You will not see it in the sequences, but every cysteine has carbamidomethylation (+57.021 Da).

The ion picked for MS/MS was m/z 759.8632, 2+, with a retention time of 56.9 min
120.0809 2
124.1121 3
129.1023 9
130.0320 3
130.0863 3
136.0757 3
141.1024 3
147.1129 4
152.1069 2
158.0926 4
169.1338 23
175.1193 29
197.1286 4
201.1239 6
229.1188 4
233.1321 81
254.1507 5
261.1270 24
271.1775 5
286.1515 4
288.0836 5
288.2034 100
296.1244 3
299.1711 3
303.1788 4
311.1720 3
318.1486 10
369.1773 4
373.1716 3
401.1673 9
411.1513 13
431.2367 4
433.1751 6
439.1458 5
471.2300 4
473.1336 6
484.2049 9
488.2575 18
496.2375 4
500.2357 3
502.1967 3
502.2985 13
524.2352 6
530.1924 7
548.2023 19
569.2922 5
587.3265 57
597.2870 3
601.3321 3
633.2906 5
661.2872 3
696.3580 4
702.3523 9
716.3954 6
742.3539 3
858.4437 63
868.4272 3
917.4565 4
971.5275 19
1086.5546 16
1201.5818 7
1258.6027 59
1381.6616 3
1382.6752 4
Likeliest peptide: M(ox)IGDDIVGDVGGAQR
Probability correct: 99%
Formula: C61H103N19O24S
Calculated mass: 1517.7144 Da
Intensity explained: 66%
From protein: Phospholysine phosphohistidine inorganic pyrophosphate phosphatase (LHPP, Q9H008)
Residues: 211-225
Taxon: Homo sapiens
Precursor neutral mass: 1517.712 Da
Order not shown by the fragments: M1-I2, V7-G8, G12-A13
Peak assignments:
120.0809 2 none
124.1121 3 none
129.1023 9 none
130.0320 3 none
130.0863 3 none
136.0757 3 none
141.1024 3 none
147.1129 4 none
152.1069 2 none
158.0926 4 y1-NH3
169.1338 23 none
175.1193 29 y1
197.1286 4 b2-CH4SO
201.1239 6 int DI-CO
229.1188 4 int DI
233.1321 81 a2
254.1507 5 b3-CH4SO
261.1270 24 b2
271.1775 5 none
286.1515 4 y2-NH3
288.0836 5 int GDD
288.2034 100 none
296.1244 3 none
299.1711 3 none
303.1788 4 y2
311.1720 3 none
318.1486 10 b3
369.1773 4 b4-CH4SO
373.1716 3 none
401.1673 9 int IGDD
411.1513 13 none
431.2367 4 y4
433.1751 6 b4
439.1458 5 none
471.2300 4 y5-NH3
473.1336 6 none
484.2049 9 b5-CH4SO
488.2575 18 y5
496.2375 4 none
500.2357 3 none
502.1967 3 none
502.2985 13 none
524.2352 6 none
530.1924 7 b5-H2O
548.2023 19 b5
569.2922 5 none
587.3265 57 y6
597.2870 3 b6-CH4SO
601.3321 3 none
633.2906 5 a6
661.2872 3 b6
696.3580 4 b7-CH4SO
702.3523 9 y7
716.3954 6 none
742.3539 3 none
858.4437 63 y9
868.4272 3 none
917.4565 4 none
971.5275 19 y10
1086.5546 16 y11
1201.5818 7 y12
1258.6027 59 y13
1381.6616 3 none
1382.6752 4 none

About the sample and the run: Biological source: Homo sapiens. Experimental condition: clinical group: histologically normal; time: fetal; material: liver; extract: basic reversed-phase peptide fractionation; method: basic reversed-phase fractionation, LTQ Orbitrap Elite; fraction: 01. Fragmentation technique: HCD.